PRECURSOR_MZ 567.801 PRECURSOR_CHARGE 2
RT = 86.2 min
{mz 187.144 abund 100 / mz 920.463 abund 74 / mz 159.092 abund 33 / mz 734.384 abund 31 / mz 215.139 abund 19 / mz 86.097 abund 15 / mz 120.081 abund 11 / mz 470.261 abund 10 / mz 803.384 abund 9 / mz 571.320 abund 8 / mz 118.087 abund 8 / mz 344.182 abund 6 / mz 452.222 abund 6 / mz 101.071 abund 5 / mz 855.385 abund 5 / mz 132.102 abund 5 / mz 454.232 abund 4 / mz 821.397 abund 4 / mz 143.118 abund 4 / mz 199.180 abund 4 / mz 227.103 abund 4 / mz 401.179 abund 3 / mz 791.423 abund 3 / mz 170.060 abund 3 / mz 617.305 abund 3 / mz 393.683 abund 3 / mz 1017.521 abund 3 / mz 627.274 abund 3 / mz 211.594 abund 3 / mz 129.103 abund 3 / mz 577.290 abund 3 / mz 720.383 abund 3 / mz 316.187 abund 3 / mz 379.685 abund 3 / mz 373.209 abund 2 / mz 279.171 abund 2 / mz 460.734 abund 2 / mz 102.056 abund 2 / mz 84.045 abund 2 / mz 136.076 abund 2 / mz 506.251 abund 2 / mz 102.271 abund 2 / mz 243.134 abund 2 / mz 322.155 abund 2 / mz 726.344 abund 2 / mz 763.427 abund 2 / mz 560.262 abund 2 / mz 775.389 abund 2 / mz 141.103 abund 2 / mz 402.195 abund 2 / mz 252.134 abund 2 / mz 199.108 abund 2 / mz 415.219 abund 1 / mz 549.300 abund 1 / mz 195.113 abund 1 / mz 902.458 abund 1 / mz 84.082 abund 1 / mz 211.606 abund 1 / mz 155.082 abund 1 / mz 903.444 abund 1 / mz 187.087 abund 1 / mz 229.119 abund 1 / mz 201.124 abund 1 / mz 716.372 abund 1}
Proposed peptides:
1. TLWYRAPEV	very high, 99%
Mods: none
Molecular formula: C54H79N13O14
Matched intensity: 74%
Cleavages seen: 6 of 8
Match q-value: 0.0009
Precursor neutral mass: 1133.587 Da
Order taken from the database: T1-L2, P7-E8
Assigned peaks:
mz,ion
84.045,immonium E-H2O
86.097,immonium L/I
102.056,immonium E
118.087,y1
136.076,immonium Y
159.092,immonium W
187.144,a2
199.108,int. PE-CO
215.139,b2
227.103,int. PE
229.119,y2-H2O
344.182,y3
415.219,y4
452.222,y7-NH3++
460.734,y7++
506.251,int. WYR
571.320,y5
577.290,int. WYRA
716.372,y6-H2O
720.383,b5
734.384,y6
763.427,a6
791.423,b6
902.458,y7-H2O
903.444,y7-NH3
920.463,y7
1017.521,b8

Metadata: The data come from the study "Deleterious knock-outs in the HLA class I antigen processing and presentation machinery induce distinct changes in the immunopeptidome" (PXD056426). Organism: Homo sapiens. Sample preparation did not include digestion with a protease. Fragment spectra were generated by HCD and measured on Q Exactive HF.